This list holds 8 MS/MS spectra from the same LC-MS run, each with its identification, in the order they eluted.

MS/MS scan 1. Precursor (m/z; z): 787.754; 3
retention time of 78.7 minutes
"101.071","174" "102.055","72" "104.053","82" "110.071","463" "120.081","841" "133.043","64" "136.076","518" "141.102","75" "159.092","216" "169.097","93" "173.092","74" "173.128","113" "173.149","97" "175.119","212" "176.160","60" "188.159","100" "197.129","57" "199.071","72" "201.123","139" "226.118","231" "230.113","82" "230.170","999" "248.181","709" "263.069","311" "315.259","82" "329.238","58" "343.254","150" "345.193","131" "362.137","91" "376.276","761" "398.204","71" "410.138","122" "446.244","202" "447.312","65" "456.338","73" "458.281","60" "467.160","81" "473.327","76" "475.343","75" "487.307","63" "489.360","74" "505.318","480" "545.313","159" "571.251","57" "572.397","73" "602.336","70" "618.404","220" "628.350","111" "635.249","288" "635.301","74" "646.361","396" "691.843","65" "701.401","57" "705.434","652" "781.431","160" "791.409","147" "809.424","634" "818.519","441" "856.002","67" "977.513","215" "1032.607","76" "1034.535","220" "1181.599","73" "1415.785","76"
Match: [TMT6plex]-TDVTYPAGFM[Oxidation]DVISIEK[TMT6plex] picked at isotope +1
Estimated confidence: 0.99
Runners-up: nothing close
Modifications: a TMT 6/10/11-plex tag on the N-terminus, oxidation on M10 and a TMT 6/10/11-plex tag on K17
Fragment assignments:
"101.071","174"[?] "102.055","72"[immonium E] "104.053","82"[immonium M] "110.071","463"[?] "120.081","841"[immonium F] "133.043","64"[?] "136.076","518"[immonium Y] "141.102","75"[int PA-CO] "159.092","216"[?] "169.097","93"[int PA] "173.092","74"[?] "173.128","113"[int VT-CO] "173.149","97"[?] "175.119","212"[?] "176.160","60"[?] "188.159","100"[?] "197.129","57"[?] "199.071","72"[?] "201.123","139"[int VT] "226.118","231"[int PAG] "230.113","82"[?] "230.170","999"[whole tag] "248.181","709"[?] "263.069","311"[int M[Oxidation]D] "315.259","82"[?] "329.238","58"[?] "343.254","150"[?] "345.193","131"[?] "362.137","91"[int M[Oxidation]DV] "376.276","761"[y1] "398.204","71"[?] "410.138","122"[int FM[Oxidation]D] "446.244","202"[b2] "447.312","65"[?] "456.338","73"[?] "458.281","60"[?] "467.160","81"[int GFM[Oxidation]D] "473.327","76"[?] "475.343","75"[?] "487.307","63"[y2-H2O] "489.360","74"[?] "505.318","480"[y2] "545.313","159"[b3] "571.251","57"[?] "572.397","73"[?] "602.336","70"[?] "618.404","220"[y3] "628.350","111"[b4-H2O] "635.249","288"[int PAGFM[Oxidation]D] "635.301","74"[?] "646.361","396"[b4] "691.843","65"[?] "701.401","57"[?] "705.434","652"[y4] "781.431","160"[a5] "791.409","147"[b5-H2O] "809.424","634"[b5] "818.519","441"[y5] "856.002","67"[?] "977.513","215"[b7] "1032.607","76"[y7] "1034.535","220"[b8] "1181.599","73"[b9] "1415.785","76"[?]

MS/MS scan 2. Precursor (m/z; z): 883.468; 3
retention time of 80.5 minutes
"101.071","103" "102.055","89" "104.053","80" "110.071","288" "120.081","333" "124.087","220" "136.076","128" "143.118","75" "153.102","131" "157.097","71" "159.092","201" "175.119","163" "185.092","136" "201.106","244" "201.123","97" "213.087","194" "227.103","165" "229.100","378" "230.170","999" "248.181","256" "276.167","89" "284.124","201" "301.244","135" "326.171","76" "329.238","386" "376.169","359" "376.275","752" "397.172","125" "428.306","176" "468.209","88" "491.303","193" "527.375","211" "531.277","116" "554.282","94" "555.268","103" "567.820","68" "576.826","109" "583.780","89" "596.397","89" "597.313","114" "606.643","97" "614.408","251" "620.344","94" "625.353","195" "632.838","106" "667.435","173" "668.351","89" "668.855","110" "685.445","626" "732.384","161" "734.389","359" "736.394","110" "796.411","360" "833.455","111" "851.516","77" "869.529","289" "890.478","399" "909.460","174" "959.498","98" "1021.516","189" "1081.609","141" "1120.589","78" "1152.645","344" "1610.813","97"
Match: [TMT6plex]-VVVSAPSPDAPMFVMGVNEDK[TMT6plex] picked at isotope +1
Estimated confidence: 0.99
Runners-up: nothing close
Modifications: a TMT 6/10/11-plex tag on the N-terminus and a TMT 6/10/11-plex tag on K21
Fragment assignments:
"101.071","103"[?] "102.055","89"[immonium E] "104.053","80"[immonium M] "110.071","288"[?] "120.081","333"[immonium F] "124.087","220"[?] "136.076","128"[?] "143.118","75"[?] "153.102","131"[?] "157.097","71"[int GV] "159.092","201"[?] "175.119","163"[?] "185.092","136"[int PS] "201.106","244"[int PM-CO] "201.123","97"[?] "213.087","194"[int PD] "227.103","165"[?] "229.100","378"[int PM] "230.170","999"[whole tag] "248.181","256"[?] "276.167","89"[?] "284.124","201"[int PDA] "301.244","135"[a1] "326.171","76"[?] "329.238","386"[b1] "376.169","359"[int PMF] "376.275","752"[y1] "397.172","125"[int PSPD] "428.306","176"[b2] "468.209","88"[int PSPDA] "491.303","193"[y2] "527.375","211"[b3] "531.277","116"[?] "554.282","94"[?] "555.268","103"[?] "567.820","68"[?] "576.826","109"[?] "583.780","89"[?] "596.397","89"[b4-H2O] "597.313","114"[?] "606.643","97"[?] "614.408","251"[b4] "620.344","94"[y3] "625.353","195"[?] "632.838","106"[?] "667.435","173"[b5-H2O] "668.351","89"[?] "668.855","110"[?] "685.445","626"[b5] "732.384","161"[?] "734.389","359"[y4] "736.394","110"[?] "796.411","360"[?] "833.455","111"[y5] "851.516","77"[b7-H2O] "869.529","289"[b7] "890.478","399"[y6] "909.460","174"[?] "959.498","98"[?] "1021.516","189"[y7] "1081.609","141"[b9] "1120.589","78"[y8] "1152.645","344"[b10] "1610.813","97"[?]

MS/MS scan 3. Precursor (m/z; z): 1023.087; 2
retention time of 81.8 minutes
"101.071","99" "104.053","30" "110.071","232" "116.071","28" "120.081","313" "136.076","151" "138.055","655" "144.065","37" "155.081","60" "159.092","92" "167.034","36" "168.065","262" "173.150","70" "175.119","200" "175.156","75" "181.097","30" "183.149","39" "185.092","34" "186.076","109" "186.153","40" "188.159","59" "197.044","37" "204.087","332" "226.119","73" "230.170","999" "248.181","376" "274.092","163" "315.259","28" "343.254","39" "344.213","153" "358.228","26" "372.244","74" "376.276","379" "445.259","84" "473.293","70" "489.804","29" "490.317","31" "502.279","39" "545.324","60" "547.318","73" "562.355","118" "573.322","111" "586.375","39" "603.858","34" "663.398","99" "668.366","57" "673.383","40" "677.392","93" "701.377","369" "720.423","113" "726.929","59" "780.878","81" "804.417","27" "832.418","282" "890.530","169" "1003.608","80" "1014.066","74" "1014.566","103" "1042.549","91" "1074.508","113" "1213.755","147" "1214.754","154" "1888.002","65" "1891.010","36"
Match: [TMT6plex]-NTGAQMPILGLGTWK[TMT6plex]
Estimated confidence: 0.99
Runners-up: nothing close
Modifications: a TMT 6/10/11-plex tag on the N-terminus and a TMT 6/10/11-plex tag on K15
Termini: one end was not made by the enzyme
Fragment assignments:
"101.071","99"[immonium Q] "104.053","30"[immonium M] "110.071","232"[?] "116.071","28"[?] "120.081","313"[?] "136.076","151"[?] "138.055","655"[?] "144.065","37"[?] "155.081","60"[?] "159.092","92"[immonium W] "167.034","36"[?] "168.065","262"[?] "173.150","70"[?] "175.119","200"[?] "175.156","75"[?] "181.097","30"[?] "183.149","39"[?] "185.092","34"[?] "186.076","109"[?] "186.153","40"[?] "188.159","59"[?] "197.044","37"[?] "204.087","332"[?] "226.119","73"[?] "230.170","999"[whole tag] "248.181","376"[?] "274.092","163"[?] "315.259","28"[?] "343.254","39"[?] "344.213","153"[b1] "358.228","26"[?] "372.244","74"[?] "376.276","379"[y1] "445.259","84"[b2] "473.293","70"[?] "489.804","29"[?] "490.317","31"[?] "502.279","39"[b3] "545.324","60"[y2-NH3] "547.318","73"[?] "562.355","118"[y2] "573.322","111"[b4] "586.375","39"[?] "603.858","34"[?] "663.398","99"[y3] "668.366","57"[?] "673.383","40"[a5] "677.392","93"[?] "701.377","369"[b5] "720.423","113"[y4] "726.929","59"[?] "780.878","81"[?] "804.417","27"[?] "832.418","282"[b6] "890.530","169"[y6] "1003.608","80"[y7] "1014.066","74"[parent-H2O^2] "1014.566","103"[parent-NH3^2] "1042.549","91"[b8] "1074.508","113"[?] "1213.755","147"[y9] "1214.754","154"[y9 iso1] "1888.002","65"[?] "1891.010","36"[?]

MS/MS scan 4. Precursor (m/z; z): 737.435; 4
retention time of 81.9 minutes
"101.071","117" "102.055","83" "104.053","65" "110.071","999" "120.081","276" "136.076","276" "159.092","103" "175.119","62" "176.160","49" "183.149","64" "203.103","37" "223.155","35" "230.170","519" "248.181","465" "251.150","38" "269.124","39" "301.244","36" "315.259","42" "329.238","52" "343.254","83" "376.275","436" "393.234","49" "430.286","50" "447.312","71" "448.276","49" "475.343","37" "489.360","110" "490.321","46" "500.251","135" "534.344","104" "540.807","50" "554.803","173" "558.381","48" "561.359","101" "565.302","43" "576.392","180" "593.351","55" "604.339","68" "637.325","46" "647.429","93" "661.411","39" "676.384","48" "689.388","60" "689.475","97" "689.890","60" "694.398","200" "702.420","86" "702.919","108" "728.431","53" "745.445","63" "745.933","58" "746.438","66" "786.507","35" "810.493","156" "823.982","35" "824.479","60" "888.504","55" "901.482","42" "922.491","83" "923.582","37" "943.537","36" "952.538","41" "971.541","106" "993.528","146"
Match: [TMT6plex]-FALPSPEHVLGLPIGQHIYLSAK[TMT6plex] picked at isotope +1
Estimated confidence: 0.99
Runners-up: nothing close
Modifications: a TMT 6/10/11-plex tag on the N-terminus and a TMT 6/10/11-plex tag on K23
Fragment assignments:
"101.071","117"[immonium Q] "102.055","83"[immonium E] "104.053","65"[?] "110.071","999"[immonium H] "120.081","276"[immonium F] "136.076","276"[immonium Y] "159.092","103"[?] "175.119","62"[?] "176.160","49"[?] "183.149","64"[?] "203.103","37"[?] "223.155","35"[int HI-CO] "230.170","519"[whole tag] "248.181","465"[?] "251.150","38"[int HI] "269.124","39"[?] "301.244","36"[?] "315.259","42"[?] "329.238","52"[?] "343.254","83"[?] "376.275","436"[y1] "393.234","49"[?] "430.286","50"[y2-NH3] "447.312","71"[y2] "448.276","49"[b2] "475.343","37"[?] "489.360","110"[?] "490.321","46"[?] "500.251","135"[?] "534.344","104"[y3] "540.807","50"[?] "554.803","173"[b8^2] "558.381","48"[?] "561.359","101"[b3] "565.302","43"[?] "576.392","180"[?] "593.351","55"[?] "604.339","68"[b9^2] "637.325","46"[?] "647.429","93"[y4] "661.411","39"[?] "676.384","48"[?] "689.388","60"[b11^2] "689.475","97"[?] "689.890","60"[b11^2 iso1] "694.398","200"[?] "702.420","86"[?] "702.919","108"[?] "728.431","53"[y11^2] "745.445","63"[b5] "745.933","58"[b12^2] "746.438","66"[b12^2 iso1] "786.507","35"[?] "810.493","156"[y5] "823.982","35"[?] "824.479","60"[?] "888.504","55"[?] "901.482","42"[?] "922.491","83"[?] "923.582","37"[y6] "943.537","36"[b16^2] "952.538","41"[?] "971.541","106"[b7] "993.528","146"[?]

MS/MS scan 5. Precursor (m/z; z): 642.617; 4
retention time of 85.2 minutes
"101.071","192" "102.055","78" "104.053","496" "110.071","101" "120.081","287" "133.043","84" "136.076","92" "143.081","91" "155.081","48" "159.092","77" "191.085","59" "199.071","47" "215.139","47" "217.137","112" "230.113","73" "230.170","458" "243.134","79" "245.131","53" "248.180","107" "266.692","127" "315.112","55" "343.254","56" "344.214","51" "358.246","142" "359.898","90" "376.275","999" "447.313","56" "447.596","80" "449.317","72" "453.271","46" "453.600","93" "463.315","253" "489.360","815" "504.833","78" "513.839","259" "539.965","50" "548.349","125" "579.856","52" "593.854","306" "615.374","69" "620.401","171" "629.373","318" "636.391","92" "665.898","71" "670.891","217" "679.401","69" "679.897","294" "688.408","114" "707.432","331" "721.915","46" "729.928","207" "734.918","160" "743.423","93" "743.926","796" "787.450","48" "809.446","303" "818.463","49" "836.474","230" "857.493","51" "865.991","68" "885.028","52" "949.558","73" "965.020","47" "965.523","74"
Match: [TMT6plex]-AGK[TMT6plex]PITC[Carbamidomethyl]ATQMLESMIK[TMT6plex] picked at isotope +1
Estimated confidence: 0.99
Runners-up: nothing close
Modifications: a TMT 6/10/11-plex tag on the N-terminus, a TMT 6/10/11-plex tag on K3, carbamidomethylation on C7 and a TMT 6/10/11-plex tag on K17
Fragment assignments:
"101.071","192"[immonium Q] "102.055","78"[immonium E] "104.053","496"[immonium M] "110.071","101"[?] "120.081","287"[?] "133.043","84"[immonium C(cam)] "136.076","92"[?] "143.081","91"[?] "155.081","48"[?] "159.092","77"[?] "191.085","59"[?] "199.071","47"[?] "215.139","47"[int IT] "217.137","112"[int ML-CO] "230.113","73"[int TQ] "230.170","458"[whole tag] "243.134","79"[int LE] "245.131","53"[int ML] "248.180","107"[?] "266.692","127"[?] "315.112","55"[?] "343.254","56"[?] "344.214","51"[?] "358.246","142"[b3^2] "359.898","90"[?] "376.275","999"[y1] "447.313","56"[?] "447.596","80"[?] "449.317","72"[?] "453.271","46"[?] "453.600","93"[?] "463.315","253"[b5^2] "489.360","815"[y2] "504.833","78"[b6-H2O^2] "513.839","259"[b6^2] "539.965","50"[?] "548.349","125"[?] "579.856","52"[?] "593.854","306"[b7^2] "615.374","69"[?] "620.401","171"[y3] "629.373","318"[b8^2] "636.391","92"[?] "665.898","71"[?] "670.891","217"[b9-H2O^2] "679.401","69"[?] "679.897","294"[b9^2] "688.408","114"[?] "707.432","331"[y4] "721.915","46"[?] "729.928","207"[?] "734.918","160"[b10-H2O^2] "743.423","93"[?] "743.926","796"[b10^2] "787.450","48"[?] "809.446","303"[b11^2] "818.463","49"[y5-H2O] "836.474","230"[y5] "857.493","51"[?] "865.991","68"[b12^2] "885.028","52"[?] "949.558","73"[y6] "965.020","47"[b14-H2O^2] "965.523","74"[b14-H2O^2 iso1]

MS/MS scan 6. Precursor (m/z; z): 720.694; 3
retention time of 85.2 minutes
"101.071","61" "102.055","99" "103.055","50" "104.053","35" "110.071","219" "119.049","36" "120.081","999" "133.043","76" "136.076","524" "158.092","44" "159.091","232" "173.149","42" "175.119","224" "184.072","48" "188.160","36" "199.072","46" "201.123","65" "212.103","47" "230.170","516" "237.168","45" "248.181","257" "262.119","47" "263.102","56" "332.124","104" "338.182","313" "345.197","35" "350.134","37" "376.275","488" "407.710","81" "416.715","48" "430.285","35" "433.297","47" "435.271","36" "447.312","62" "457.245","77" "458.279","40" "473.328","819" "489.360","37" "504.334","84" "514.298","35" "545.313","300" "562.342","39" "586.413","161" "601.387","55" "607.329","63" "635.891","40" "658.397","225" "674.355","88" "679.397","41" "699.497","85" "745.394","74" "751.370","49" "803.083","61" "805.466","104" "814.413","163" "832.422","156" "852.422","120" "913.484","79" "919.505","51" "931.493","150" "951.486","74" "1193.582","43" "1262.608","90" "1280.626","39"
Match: [TMT6plex]-SLDLFNC[Carbamidomethyl]EVTNLADYR picked at isotope +1
Estimated confidence: 0.99
Runners-up: nothing close
Modifications: a TMT 6/10/11-plex tag on the N-terminus and carbamidomethylation on C7
Fragment assignments:
"101.071","61"[?] "102.055","99"[immonium E] "103.055","50"[?] "104.053","35"[?] "110.071","219"[?] "119.049","36"[?] "120.081","999"[immonium F] "133.043","76"[immonium C(cam)] "136.076","524"[immonium Y] "158.092","44"[y1-NH3] "159.091","232"[?] "173.149","42"[?] "175.119","224"[y1] "184.072","48"[?] "188.160","36"[?] "199.072","46"[?] "201.123","65"[?] "212.103","47"[?] "230.170","516"[whole tag] "237.168","45"[?] "248.181","257"[?] "262.119","47"[?] "263.102","56"[?] "332.124","104"[?] "338.182","313"[y2] "345.197","35"[?] "350.134","37"[int ADY] "376.275","488"[?] "407.710","81"[?] "416.715","48"[?] "430.285","35"[b2] "433.297","47"[?] "435.271","36"[?] "447.312","62"[?] "457.245","77"[?] "458.279","40"[?] "473.328","819"[?] "489.360","37"[?] "504.334","84"[?] "514.298","35"[?] "545.313","300"[b3] "562.342","39"[?] "586.413","161"[?] "601.387","55"[?] "607.329","63"[?] "635.891","40"[?] "658.397","225"[b4] "674.355","88"[?] "679.397","41"[?] "699.497","85"[?] "745.394","74"[?] "751.370","49"[y6] "803.083","61"[?] "805.466","104"[b5] "814.413","163"[?] "832.422","156"[?] "852.422","120"[y7] "913.484","79"[?] "919.505","51"[b6] "931.493","150"[?] "951.486","74"[y8] "1193.582","43"[?] "1262.608","90"[?] "1280.626","39"[?]

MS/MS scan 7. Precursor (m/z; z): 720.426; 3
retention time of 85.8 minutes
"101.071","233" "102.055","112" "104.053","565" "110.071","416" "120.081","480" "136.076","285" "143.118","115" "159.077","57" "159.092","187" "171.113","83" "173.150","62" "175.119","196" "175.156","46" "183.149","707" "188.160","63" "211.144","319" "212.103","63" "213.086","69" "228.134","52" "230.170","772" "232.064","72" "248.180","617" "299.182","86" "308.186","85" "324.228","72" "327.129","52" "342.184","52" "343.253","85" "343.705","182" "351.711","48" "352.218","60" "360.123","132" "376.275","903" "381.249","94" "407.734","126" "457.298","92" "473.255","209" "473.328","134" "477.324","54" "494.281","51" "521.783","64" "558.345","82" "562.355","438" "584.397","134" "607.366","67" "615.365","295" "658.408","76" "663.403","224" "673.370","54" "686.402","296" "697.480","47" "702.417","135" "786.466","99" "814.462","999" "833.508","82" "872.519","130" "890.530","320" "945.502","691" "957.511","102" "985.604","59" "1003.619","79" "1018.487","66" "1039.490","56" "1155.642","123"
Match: [TMT6plex]-LNTGAQMPILGLGTWK[TMT6plex] picked at isotope +1
Estimated confidence: 0.90
Runners-up: nothing close
Modifications: a TMT 6/10/11-plex tag on the N-terminus and a TMT 6/10/11-plex tag on K16
Fragment assignments:
"101.071","233"[immonium Q] "102.055","112"[?] "104.053","565"[immonium M] "110.071","416"[?] "120.081","480"[?] "136.076","285"[?] "143.118","115"[int LG-CO] "159.077","57"[int TG] "159.092","187"[immonium W] "171.113","83"[int LG] "173.150","62"[?] "175.119","196"[?] "175.156","46"[?] "183.149","707"[int PI-CO] "188.160","63"[?] "211.144","319"[int PI] "212.103","63"[?] "213.086","69"[?] "228.134","52"[int GLG] "230.170","772"[whole tag] "232.064","72"[?] "248.180","617"[?] "299.182","86"[?] "308.186","85"[?] "324.228","72"[int PIL] "327.129","52"[?] "342.184","52"[int MPI] "343.253","85"[b1] "343.705","182"[?] "351.711","48"[y4-H2O^2] "352.218","60"[?] "360.123","132"[?] "376.275","903"[y1] "381.249","94"[int PILG] "407.734","126"[?] "457.298","92"[b2] "473.255","209"[?] "473.328","134"[?] "477.324","54"[?] "494.281","51"[?] "521.783","64"[?] "558.345","82"[b3] "562.355","438"[y2] "584.397","134"[?] "607.366","67"[?] "615.365","295"[b4] "658.408","76"[a5] "663.403","224"[y3] "673.370","54"[?] "686.402","296"[b5] "697.480","47"[?] "702.417","135"[y4-H2O] "786.466","99"[a6] "814.462","999"[b6] "833.508","82"[y5] "872.519","130"[y6-H2O] "890.530","320"[y6] "945.502","691"[b7] "957.511","102"[?] "985.604","59"[y7-H2O] "1003.619","79"[y7] "1018.487","66"[?] "1039.490","56"[?] "1155.642","123"[b9]

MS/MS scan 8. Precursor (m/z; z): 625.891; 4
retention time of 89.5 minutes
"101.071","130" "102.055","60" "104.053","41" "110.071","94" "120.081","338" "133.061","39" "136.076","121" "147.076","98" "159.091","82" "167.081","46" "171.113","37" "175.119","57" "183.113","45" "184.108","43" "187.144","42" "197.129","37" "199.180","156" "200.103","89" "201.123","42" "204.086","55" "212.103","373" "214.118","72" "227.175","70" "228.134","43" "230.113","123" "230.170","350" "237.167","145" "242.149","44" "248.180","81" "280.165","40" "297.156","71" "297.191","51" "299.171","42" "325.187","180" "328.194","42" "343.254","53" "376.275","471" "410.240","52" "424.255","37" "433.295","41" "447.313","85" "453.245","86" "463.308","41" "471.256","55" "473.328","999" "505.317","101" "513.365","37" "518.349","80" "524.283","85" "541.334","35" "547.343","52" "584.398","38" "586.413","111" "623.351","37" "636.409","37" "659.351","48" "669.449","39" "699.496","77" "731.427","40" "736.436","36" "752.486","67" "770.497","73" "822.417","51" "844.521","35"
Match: LLGGVTIAQGGVLPNIQAVLLPK[TMT6plex]
Estimated confidence: 0.90
Runners-up: nothing close
Modifications: a TMT 6/10/11-plex tag on K23
Fragment assignments:
"101.071","130"[immonium Q] "102.055","60"[?] "104.053","41"[?] "110.071","94"[?] "120.081","338"[?] "133.061","39"[?] "136.076","121"[?] "147.076","98"[?] "159.091","82"[?] "167.081","46"[?] "171.113","37"[?] "175.119","57"[?] "183.113","45"[?] "184.108","43"[?] "187.144","42"[?] "197.129","37"[?] "199.180","156"[a2] "200.103","89"[?] "201.123","42"[?] "204.086","55"[?] "212.103","373"[?] "214.118","72"[int GGV] "227.175","70"[b2] "228.134","43"[int LGG] "230.113","123"[?] "230.170","350"[whole tag] "237.167","145"[y2^2] "242.149","44"[?] "248.180","81"[?] "280.165","40"[?] "297.156","71"[?] "297.191","51"[?] "299.171","42"[int QAV] "325.187","180"[int LPN] "328.194","42"[?] "343.254","53"[?] "376.275","471"[y1] "410.240","52"[?] "424.255","37"[int VLPN] "433.295","41"[?] "447.313","85"[?] "453.245","86"[int PNIQ] "463.308","41"[?] "471.256","55"[?] "473.328","999"[y2] "505.317","101"[?] "513.365","37"[?] "518.349","80"[?] "524.283","85"[int PNIQA] "541.334","35"[b6] "547.343","52"[?] "584.398","38"[?] "586.413","111"[y3] "623.351","37"[int PNIQAV] "636.409","37"[b7-H2O] "659.351","48"[?] "669.449","39"[?] "699.496","77"[y4] "731.427","40"[?] "736.436","36"[?] "752.486","67"[?] "770.497","73"[?] "822.417","51"[?] "844.521","35"[?]

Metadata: The biological material was derived from Oreochromis niloticus niloticus. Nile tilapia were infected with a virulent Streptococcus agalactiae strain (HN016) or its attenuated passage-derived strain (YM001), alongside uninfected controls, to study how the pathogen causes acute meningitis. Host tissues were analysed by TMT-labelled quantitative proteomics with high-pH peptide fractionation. Digestion enzyme: trypsin. Measured on Q Exactive (HCD).